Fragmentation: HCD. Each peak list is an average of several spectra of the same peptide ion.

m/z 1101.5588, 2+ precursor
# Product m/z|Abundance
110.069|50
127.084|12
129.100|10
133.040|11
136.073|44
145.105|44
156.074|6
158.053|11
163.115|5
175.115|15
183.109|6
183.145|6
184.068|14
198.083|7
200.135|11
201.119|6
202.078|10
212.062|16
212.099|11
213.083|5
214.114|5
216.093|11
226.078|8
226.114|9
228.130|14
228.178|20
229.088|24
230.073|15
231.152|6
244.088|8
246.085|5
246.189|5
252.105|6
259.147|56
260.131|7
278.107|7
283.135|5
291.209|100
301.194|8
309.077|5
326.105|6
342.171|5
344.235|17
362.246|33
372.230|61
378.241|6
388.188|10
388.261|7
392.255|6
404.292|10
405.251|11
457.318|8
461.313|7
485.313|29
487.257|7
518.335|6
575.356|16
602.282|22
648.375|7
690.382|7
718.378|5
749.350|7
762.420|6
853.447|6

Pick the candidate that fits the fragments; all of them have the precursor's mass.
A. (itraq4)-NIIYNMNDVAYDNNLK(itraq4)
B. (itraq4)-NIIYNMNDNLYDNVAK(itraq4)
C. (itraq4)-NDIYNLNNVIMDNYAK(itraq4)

Option B. Matched b and y ion counts: 8 for A, 11 for B and 4 for C.

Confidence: 0.99
Peak labels: 136.073 is imm(Y) | 145.105 is tag ion | 200.135 is int NL-CO | 202.078 is int ND-CO | 214.114 is int NV | 228.130 is int NL | 230.073 is int ND | 231.152 is a1 | 246.085 is int NM | 259.147 is b1 | 278.107 is int YN | 291.209 is y1 | 344.235 is a2 | 362.246 is y2 | 372.230 is b2 | 457.318 is a3 | 461.313 is y3 | 485.313 is b3 | 575.356 is y4 | 648.375 is b4 | 690.382 is y5 | 762.420 is b5 | 853.447 is y6